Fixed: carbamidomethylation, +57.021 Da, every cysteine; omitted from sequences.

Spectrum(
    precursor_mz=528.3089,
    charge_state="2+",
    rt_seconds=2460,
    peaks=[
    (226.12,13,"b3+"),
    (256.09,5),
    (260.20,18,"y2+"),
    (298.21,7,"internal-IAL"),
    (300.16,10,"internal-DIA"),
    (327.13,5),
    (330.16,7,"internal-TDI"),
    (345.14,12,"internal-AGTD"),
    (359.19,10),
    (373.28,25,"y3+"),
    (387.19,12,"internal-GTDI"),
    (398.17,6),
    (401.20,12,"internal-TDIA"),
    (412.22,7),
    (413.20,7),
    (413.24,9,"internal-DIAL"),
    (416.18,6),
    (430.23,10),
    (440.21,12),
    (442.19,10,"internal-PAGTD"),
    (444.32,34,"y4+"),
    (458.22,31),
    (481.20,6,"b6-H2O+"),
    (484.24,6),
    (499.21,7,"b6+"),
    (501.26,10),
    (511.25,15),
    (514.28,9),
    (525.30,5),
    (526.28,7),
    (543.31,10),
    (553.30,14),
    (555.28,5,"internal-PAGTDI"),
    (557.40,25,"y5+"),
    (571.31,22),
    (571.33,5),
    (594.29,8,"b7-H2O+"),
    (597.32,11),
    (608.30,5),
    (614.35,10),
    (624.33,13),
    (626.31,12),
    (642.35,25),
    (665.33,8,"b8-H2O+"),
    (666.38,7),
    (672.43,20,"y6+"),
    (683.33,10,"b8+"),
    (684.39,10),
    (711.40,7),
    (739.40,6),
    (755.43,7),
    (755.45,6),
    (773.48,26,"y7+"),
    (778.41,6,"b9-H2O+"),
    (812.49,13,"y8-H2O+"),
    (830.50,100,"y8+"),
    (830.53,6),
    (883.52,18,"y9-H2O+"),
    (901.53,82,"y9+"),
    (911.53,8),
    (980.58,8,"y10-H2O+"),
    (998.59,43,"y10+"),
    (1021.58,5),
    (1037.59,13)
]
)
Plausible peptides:
* GPAGTDIALLK (prob. 0.99)
Elemental formula: C47H82N12O15; Monoisotopic mass: 1054.6023 Da; Mass error: +0.9 ppm; Matched intensity: 61%; Backbone bonds with an ion: 9 of 10

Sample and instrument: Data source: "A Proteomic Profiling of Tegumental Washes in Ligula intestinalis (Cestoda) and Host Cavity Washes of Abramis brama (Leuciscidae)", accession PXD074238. Sample details: extract: PBS wash with protease inhibitors. The proteins had been digested by trypsin. Instrument: timsTOF Pro.